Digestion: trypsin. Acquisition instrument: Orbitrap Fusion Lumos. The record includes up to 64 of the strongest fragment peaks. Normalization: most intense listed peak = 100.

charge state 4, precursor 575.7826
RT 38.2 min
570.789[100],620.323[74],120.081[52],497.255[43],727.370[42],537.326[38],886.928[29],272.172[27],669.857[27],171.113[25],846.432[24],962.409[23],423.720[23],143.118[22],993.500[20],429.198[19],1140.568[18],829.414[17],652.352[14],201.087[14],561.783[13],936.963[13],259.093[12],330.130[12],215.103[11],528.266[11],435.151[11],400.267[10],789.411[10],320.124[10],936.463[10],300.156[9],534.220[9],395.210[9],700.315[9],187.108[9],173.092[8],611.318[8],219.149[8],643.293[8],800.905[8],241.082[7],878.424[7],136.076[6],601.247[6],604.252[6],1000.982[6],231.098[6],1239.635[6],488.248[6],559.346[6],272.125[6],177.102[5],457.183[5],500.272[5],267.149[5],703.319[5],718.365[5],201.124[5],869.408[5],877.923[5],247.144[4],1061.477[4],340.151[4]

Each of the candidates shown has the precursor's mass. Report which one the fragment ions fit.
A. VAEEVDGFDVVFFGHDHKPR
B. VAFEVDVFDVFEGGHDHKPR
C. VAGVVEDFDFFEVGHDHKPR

Chosen: A (VAEEVDGFDVVFFGHDHKPR). Per candidate, the matched b and y ions number 29 for A, 10 for B and 10 for C.

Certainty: high
Matched peaks: 570.79 y9++; 620.32 y10++; 120.08 Imm-F; 497.26 y8++; 727.37 y12++; 537.33 y4+; 886.93 y15++; 272.17 y2+; 669.86 y11++; 171.11 b2+; 846.43 y7+; 962.41 b9+; 423.72 y7++; 143.12 a2+; 993.50 y8+; 429.20 b4+; 1140.57 y9+; 829.41 y14++; 652.35 y5+; 201.09 internal-AE; 561.78 y9-H2O++; 936.96 y16++ iso1; 259.09 internal-EE; 330.13 internal-AEE; 215.10 internal-VD; 528.27 b5+; 435.15 internal-DGFD; 400.27 y3+; 789.41 y6+; 320.12 internal-DGF; 936.46 y16++; 300.16 b3+; 395.21 y6++; 700.32 b7+; 187.11 internal-VD-CO; 173.09 internal-AE-CO; 611.32 y10-H2O++; 219.15 internal-VF-CO; 643.29 b6+; 800.91 y13++; 241.08 internal-EE-H2O; 878.42 y15-H2O++ iso1; 1000.98 y17++; 231.10 internal-EE-CO; 1239.64 y10+; 488.25 y8-H2O++; 272.13 internal-VDG; 457.18 internal-FGHD; 500.27 a5+; 718.37 y12-H2O++; 877.92 y15-H2O++; 247.14 internal-VF; 1061.48 b10+